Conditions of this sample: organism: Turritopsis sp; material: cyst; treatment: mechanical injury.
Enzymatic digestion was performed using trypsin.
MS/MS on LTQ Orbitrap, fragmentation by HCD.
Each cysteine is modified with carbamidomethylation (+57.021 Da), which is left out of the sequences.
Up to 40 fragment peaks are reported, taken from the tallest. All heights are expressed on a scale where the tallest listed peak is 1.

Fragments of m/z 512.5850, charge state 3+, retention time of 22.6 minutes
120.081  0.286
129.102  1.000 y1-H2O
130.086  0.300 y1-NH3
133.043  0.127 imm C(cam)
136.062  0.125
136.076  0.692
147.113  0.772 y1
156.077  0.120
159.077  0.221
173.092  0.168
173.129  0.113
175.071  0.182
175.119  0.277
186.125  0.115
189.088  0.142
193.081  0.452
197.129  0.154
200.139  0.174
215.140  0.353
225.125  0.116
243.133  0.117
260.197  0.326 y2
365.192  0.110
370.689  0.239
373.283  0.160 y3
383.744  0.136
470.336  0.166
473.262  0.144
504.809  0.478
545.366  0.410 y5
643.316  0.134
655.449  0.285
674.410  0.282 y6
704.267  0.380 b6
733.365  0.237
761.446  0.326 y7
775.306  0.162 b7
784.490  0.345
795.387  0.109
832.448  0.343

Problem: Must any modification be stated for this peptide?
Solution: None.

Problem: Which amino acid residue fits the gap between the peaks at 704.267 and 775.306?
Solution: The residue matching the gap of 71.039 is alanine (A), residue mass 71.037.

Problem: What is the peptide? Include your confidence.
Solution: KECNGDASETAILK
Certainty: high, 99%
Close rivals: none close